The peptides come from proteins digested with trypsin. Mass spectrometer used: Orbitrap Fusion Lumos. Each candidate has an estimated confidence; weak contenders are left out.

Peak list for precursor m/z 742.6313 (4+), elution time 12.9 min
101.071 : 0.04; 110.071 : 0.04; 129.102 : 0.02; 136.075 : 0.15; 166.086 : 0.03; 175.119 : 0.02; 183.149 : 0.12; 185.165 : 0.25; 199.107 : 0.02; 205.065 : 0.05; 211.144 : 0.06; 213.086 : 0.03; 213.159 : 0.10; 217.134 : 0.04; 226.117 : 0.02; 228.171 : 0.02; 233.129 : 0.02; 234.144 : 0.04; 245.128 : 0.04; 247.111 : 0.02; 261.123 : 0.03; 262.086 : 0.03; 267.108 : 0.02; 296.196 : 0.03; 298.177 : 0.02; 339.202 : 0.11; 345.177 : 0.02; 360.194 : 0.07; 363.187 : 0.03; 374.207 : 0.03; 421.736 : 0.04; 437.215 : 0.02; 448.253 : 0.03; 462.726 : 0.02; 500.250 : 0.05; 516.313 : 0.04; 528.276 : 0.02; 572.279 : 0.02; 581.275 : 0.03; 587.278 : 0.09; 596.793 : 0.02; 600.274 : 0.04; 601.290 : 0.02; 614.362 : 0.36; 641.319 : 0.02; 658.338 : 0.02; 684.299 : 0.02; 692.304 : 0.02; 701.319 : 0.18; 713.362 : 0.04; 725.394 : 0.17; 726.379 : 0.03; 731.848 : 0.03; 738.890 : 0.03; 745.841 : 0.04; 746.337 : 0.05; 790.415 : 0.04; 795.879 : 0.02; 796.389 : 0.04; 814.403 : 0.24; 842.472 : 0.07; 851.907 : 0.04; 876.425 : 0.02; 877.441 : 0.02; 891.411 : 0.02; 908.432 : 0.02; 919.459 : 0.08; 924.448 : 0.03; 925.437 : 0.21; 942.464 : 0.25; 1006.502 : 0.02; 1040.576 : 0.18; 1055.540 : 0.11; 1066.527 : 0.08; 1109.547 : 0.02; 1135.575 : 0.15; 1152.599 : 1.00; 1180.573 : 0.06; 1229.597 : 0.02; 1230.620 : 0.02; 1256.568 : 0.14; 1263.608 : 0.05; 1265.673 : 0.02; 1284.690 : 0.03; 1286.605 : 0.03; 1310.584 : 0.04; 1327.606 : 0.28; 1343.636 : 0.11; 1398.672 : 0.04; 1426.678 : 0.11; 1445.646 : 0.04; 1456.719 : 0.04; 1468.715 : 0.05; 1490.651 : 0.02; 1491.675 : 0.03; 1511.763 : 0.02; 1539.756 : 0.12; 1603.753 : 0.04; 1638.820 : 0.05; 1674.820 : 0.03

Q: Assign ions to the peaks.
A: 234.14 = y(2) | 363.19 = y(3) | 500.25 = y(4) | 587.28 = y(5) | 701.32 = y(6) | 814.40 = y(7) | 942.46 = y(8) | 1055.54 = y(9) | 528.28 = y(9)^2 | 1152.60 = y(10) | 1265.67 = y(11) | 213.16 = b(2) | 360.19 = b(3) | 1468.72 = b(13) | 1539.76 = b(14) | 851.91 = b(15)^2 | 129.10 = y(1)-H2O | 345.18 = y(3)-H2O | 684.30 = y(6)-NH3 | 796.39 = y(7)-H2O | 924.45 = y(8)-H2O | 925.44 = y(8)-NH3 | 462.73 = y(8)-H2O^2 | 1135.58 = y(10)-NH3 | 296.20 = b(3)-CH4SO | 1638.82 = b(15)-CH4SO | 185.17 = a(2) | 1511.76 = a(14) | 183.15 = IP-CO internal | 205.07 = M(+15.99)G internal | 211.14 = IP internal | 226.12 = PQ internal | 247.11 = VM(+15.99) internal | 262.09 = M(+15.99)GG internal | 267.11 = HE internal | 339.20 = PLQ internal | 374.21 = YIP internal | 437.22 = HLDA internal | 101.07 = immonium Q | 110.07 = immonium H | 136.08 = immonium Y

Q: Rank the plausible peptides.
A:
  LVM(+15.99)GGPQQLYHLDAYIPLQINSHESK - 99%